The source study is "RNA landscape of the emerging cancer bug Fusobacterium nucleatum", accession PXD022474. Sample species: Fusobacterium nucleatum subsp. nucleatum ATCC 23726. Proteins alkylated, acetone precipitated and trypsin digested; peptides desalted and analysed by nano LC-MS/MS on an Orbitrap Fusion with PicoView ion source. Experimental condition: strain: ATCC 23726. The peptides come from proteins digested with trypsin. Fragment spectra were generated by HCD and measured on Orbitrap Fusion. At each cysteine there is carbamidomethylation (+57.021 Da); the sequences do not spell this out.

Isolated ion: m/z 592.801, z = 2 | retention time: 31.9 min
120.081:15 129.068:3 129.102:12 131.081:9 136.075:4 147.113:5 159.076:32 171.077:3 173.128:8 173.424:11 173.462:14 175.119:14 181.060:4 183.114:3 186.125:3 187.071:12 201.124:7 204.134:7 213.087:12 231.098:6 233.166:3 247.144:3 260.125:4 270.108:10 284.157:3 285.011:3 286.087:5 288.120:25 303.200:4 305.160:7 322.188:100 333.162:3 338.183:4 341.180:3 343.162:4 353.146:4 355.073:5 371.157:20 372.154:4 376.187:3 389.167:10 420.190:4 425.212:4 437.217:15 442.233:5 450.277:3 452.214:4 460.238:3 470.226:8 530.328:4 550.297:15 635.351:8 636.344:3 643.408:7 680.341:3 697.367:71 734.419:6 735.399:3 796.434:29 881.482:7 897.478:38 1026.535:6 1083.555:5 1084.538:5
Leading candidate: TGETVFIDFR
P(correct): 99%
Calculated mass: 1183.5873 Da
Explained intensity: 74%
Species: Fusobacterium nucleatum
Residues the ladder does not order: none
Peak annotations:
322.188 → y2
697.367 → y5
897.478 → y7
159.076 → b2
796.434 → y6
288.120 → b3
371.157 → b4-H2O
120.081 → Imm-F
550.297 → y4
437.217 → y3
175.119 → y1
213.087 → int. ET-H2O
187.071 → int. GE
270.108 → b3-H2O
389.167 → b4
131.081 → a2
470.226 → b5-H2O
173.128 → int. TV-CO
201.124 → int. TV
305.160 → y2-NH3
231.098 → int. ET
1026.535 → y8
1083.555 → y9
420.190 → y3-NH3
260.125 → a3
376.187 → int. FID
680.341 → y5-NH3
247.144 → int. VF
183.114 → int. TV-H2O